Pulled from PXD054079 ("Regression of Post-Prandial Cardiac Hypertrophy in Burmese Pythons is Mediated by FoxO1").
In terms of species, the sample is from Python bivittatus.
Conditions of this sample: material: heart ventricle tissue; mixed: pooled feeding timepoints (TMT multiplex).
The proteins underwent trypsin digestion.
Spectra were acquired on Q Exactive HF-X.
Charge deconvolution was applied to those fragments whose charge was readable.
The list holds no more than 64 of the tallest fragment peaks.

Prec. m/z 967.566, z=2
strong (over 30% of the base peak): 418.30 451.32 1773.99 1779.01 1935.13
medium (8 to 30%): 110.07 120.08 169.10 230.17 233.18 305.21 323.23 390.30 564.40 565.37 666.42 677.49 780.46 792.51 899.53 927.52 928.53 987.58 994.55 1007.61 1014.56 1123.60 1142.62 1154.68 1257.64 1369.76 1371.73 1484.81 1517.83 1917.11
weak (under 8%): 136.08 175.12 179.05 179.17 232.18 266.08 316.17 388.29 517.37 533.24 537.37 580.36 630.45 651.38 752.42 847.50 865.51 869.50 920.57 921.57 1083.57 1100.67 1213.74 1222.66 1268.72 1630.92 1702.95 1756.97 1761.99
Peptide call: [+304.2071]-LFTNFSGADLLK[+304.2071]
Reliability: high
PTMs: a TMTpro tag on the N-terminus and a TMTpro tag on K12
Order taken from the database: G7-A8
Annotated peaks: 451.32 (y1) | 418.30 (b1) | 1257.64 (b9) | 305.21 (intact tag) | 677.49 (y3) | 565.37 (b2) | 780.46 (b4) | 564.40 (y2) | 1007.61 (y7) | 390.30 (a1) | 1154.68 (y8) | 120.08 (imm(F)) | 666.42 (b3) | 792.51 (y4) | 1369.76 (y10) | 1014.56 (b6) | 927.52 (b5) | 1142.62 (b8) | 899.53 (a5) | 1268.72 (y9) | 921.57 (y6 13C) | 920.57 (y6) | 537.37 (a2)